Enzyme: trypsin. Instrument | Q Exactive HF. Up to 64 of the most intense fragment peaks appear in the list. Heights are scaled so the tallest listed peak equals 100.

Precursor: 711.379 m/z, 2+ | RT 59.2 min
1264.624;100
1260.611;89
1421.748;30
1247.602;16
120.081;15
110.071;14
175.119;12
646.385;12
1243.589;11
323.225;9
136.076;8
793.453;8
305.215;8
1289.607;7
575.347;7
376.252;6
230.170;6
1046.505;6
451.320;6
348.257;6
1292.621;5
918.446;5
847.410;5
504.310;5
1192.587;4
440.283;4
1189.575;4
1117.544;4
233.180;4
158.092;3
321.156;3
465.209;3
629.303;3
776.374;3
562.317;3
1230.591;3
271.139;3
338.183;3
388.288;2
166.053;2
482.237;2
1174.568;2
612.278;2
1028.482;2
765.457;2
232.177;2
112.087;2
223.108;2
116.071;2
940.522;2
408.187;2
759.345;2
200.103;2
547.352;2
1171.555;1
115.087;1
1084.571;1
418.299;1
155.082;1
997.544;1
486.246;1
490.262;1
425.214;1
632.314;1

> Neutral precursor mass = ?
In daltons, 1420.743, from (m/z − 1.00728) × 2.

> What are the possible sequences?
[TMTpro]-AQAAFFGSYR
Conf.: 0.99

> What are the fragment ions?
112.087 imm. R-NH3, 120.081 imm. F, 136.076 imm. Y, 158.092 y(1)-NH3, 175.119 y(1), 271.139 int. QAA, 305.215 whole tag, 321.156 y(2)-NH3, 338.183 y(2), 348.257 a(1), 376.252 b(1), 408.187 y(3)-NH3, 425.214 y(3), 465.209 y(4)-NH3, 482.237 y(4), 504.310 b(2), 547.352 a(3), 575.347 b(3), 612.278 y(5)-NH3, 629.303 y(5), 646.385 b(4), 759.345 y(6)-NH3, 765.457 a(5), 776.374 y(6), 793.453 b(5), 847.410 y(7), 918.446 y(8), 940.522 b(6), 997.544 b(7), 1046.505 y(9), 1084.571 b(8), 1421.748 precursor

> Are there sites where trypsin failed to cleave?
No missed sites.

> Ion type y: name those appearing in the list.
y1, y2, y3, y4, y5, y6, y7, y8 and y9.

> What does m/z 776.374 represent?
It is y(6) at m/z 776.374: the last 6 residues (FFGSYR), charge 1+.

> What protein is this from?
DENN domain containing 1A (Dennd1a, A0ABK0LPF5), residues 367 to 376.